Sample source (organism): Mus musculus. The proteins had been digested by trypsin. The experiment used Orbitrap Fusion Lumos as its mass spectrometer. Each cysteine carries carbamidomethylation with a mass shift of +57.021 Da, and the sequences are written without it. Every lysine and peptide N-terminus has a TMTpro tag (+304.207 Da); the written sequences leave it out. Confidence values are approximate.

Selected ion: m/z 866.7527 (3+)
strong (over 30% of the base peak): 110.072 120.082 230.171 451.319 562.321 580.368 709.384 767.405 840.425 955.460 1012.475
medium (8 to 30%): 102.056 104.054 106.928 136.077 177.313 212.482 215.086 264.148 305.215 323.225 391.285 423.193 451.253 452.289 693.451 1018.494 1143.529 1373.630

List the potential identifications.
QEFMDGMTELGCDSIEK (high)

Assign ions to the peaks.
102.06  imm. E
104.05  imm. M
120.08  imm. F
305.22  cleaved tag
451.32  y1
562.32  b2
580.37  y2
693.45  y3
709.38  b3
840.43  b4
955.46  b5
1012.48  b6
1143.53  b7
1373.63  b9

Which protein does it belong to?
DCN1-like protein 1 (Dcun1d1, Q9QZ73), residues 120 to 136 (not unique: other genes encoding it, 2).

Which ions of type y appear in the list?
y1, y2 and y3.

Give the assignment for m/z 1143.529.
Ion: b7. m/z: 1143.529. Corresponds to the first 7 residues (QEFMDGM), charge 1+.

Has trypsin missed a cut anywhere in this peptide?
There are none.